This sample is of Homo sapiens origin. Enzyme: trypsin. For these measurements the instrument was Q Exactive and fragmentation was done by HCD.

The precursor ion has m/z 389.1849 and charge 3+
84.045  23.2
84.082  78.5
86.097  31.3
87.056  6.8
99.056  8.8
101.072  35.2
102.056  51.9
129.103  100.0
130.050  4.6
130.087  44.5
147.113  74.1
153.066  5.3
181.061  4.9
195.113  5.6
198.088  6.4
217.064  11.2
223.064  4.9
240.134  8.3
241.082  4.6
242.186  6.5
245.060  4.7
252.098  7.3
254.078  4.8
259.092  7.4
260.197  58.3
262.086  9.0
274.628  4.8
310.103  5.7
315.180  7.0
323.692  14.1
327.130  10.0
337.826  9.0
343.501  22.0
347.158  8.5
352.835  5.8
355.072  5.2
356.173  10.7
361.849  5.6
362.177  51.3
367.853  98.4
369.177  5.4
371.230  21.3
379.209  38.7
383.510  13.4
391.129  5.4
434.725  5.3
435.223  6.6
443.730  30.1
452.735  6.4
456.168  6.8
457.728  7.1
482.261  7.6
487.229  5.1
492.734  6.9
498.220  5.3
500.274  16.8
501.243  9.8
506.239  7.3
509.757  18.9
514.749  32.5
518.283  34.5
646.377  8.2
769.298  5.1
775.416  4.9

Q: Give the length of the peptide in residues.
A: The peptide is 9 residues long.

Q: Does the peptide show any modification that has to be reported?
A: Yes, specifically oxidation on M1.

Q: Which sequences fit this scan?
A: M(ox)NEEKEELK (0.99)

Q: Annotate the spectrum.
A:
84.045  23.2 [immonium E-H2O]
84.082  78.5 [immonium K-NH3]
86.097  31.3 [immonium L/I]
87.056  6.8 [immonium N]
99.056  8.8 [n/a]
101.072  35.2 [n/a]
102.056  51.9 [immonium E]
129.103  100.0 [y_1-H2O]
130.050  4.6 [n/a]
130.087  44.5 [y_1-NH3]
147.113  74.1 [y_1]
153.066  5.3 [n/a]
181.061  4.9 [n/a]
195.113  5.6 [n/a]
198.088  6.4 [b_2-CH4SO]
217.064  11.2 [n/a]
223.064  4.9 [n/a]
240.134  8.3 [n/a]
241.082  4.6 [n/a]
242.186  6.5 [y_2-H2O]
245.060  4.7 [b_2-NH3]
252.098  7.3 [n/a]
254.078  4.8 [n/a]
259.092  7.4 [n/a]
260.197  58.3 [y_2]
262.086  9.0 [b_2]
274.628  4.8 [n/a]
310.103  5.7 [n/a]
315.180  7.0 [y_5-NH3++]
323.692  14.1 [y_5++]
327.130  10.0 [b_3-CH4SO]
337.826  9.0 [n/a]
343.501  22.0 [n/a]
347.158  8.5 [n/a]
352.835  5.8 [n/a]
355.072  5.2 [n/a]
356.173  10.7 [n/a]
361.849  5.6 [n/a]
362.177  51.3 [n/a]
367.853  98.4 [p-CH4SO+++]
369.177  5.4 [n/a]
371.230  21.3 [y_3-H2O]
379.209  38.7 [y_6-H2O++]
383.510  13.4 [p-NH3+++]
391.129  5.4 [b_3]
434.725  5.3 [n/a]
435.223  6.6 [n/a]
443.730  30.1 [y_7-H2O++]
452.735  6.4 [y_7++]
456.168  6.8 [n/a]
457.728  7.1 [n/a]
482.261  7.6 [n/a]
487.229  5.1 [n/a]
492.734  6.9 [n/a]
498.220  5.3 [n/a]
500.274  16.8 [y_4-H2O]
501.243  9.8 [y_8-NH3++]
506.239  7.3 [n/a]
509.757  18.9 [y_8++]
514.749  32.5 [n/a]
518.283  34.5 [y_4]
646.377  8.2 [y_5]
769.298  5.1 [n/a]
775.416  4.9 [y_6]

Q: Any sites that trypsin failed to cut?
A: Missed cleavage count: 1; located after K5.

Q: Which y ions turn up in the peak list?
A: y1, y2, y4, y5, y6, y7 and y8.

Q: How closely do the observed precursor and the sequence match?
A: Error -0.3 ppm vs. calculated m/z 389.1850.